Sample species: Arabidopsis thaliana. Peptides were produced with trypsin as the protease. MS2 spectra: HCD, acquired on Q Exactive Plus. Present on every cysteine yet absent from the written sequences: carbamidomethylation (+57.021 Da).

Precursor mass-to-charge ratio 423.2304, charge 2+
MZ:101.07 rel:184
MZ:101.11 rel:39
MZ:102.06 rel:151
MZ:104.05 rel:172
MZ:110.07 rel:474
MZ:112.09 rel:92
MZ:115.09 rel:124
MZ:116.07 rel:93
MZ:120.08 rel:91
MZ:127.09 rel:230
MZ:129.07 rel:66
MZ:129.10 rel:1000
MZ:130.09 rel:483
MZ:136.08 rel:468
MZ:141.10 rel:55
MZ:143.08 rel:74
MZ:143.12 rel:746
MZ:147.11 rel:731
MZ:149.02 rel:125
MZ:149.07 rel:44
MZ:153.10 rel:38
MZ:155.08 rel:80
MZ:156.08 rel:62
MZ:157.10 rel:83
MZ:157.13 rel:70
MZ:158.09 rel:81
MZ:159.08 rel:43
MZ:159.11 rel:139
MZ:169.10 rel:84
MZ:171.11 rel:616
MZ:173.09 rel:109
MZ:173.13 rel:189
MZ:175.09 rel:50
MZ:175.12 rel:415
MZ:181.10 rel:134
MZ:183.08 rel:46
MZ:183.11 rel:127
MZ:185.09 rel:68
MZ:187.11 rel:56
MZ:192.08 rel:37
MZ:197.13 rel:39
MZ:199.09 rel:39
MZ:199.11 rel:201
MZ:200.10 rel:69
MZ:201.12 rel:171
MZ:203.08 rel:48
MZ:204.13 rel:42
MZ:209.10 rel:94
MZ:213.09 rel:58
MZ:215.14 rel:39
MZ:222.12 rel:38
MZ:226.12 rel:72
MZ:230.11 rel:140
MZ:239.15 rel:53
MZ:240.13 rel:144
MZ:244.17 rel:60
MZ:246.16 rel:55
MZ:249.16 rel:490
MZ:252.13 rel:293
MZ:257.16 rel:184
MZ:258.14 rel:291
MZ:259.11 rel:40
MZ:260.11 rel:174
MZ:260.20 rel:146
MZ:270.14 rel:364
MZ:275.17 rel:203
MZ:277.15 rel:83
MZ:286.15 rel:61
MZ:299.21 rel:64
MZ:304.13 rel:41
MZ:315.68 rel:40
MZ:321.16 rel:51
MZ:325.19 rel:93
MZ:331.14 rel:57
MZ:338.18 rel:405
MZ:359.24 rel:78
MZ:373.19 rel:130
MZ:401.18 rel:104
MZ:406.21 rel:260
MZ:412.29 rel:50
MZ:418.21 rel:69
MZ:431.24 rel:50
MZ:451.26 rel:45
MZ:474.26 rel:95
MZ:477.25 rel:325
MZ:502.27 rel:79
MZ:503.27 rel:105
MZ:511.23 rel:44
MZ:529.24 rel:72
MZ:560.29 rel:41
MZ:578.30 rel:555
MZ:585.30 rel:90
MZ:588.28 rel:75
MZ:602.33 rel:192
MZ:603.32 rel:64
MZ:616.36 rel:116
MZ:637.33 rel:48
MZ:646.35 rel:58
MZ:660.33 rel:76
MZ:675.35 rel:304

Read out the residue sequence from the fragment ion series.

The neutral mass is 844.446 Da for the 2+ precursor at m/z 423.2304.

y ions, from the C-terminus, starting at water plus a proton (19.018):
y1 147.11: +128.09 = K
y2 275.17: +128.06 = Q
y3 406.21: +131.04 = M
y4 477.25: +71.04 = A
y5 578.30: +101.05 = T
y6 675.35: +97.05 = P
Delta (MH+ - last y): 170.10 = a gap (could be A + V, or G + L/I, in either order)

Partial sequence: <gap 170.10>PTAMQK.

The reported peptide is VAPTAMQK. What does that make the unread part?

The gap of 170.10 is VA, calculated 170.106.
The peptide's calculated mass is 844.448 Da.

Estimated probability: 0.99
Annotated peaks: [(101.07, "Imm-Q"), (101.11, "Imm-K"), (104.05, "Imm-M"), (129.10, "y1-H2O+"), (130.09, "y1-NH3+"), (143.12, "a2+"), (147.11, "y1+"), (153.10, "b2-H2O+"), (171.11, "b2+"), (252.13, "APT-H2O internal"), (257.16, "y2-H2O+"), (258.14, "y2-NH3+"), (270.14, "APT internal"), (275.17, "y2+"), (304.13, "TAM internal"), (331.14, "AMQ internal"), (338.18, "y6++"), (401.18, "PTAM internal"), (406.21, "y3+"), (477.25, "y4+"), (529.24, "PTAMQ internal"), (560.29, "y5-H2O+"), (578.30, "y5+"), (675.35, "y6+")]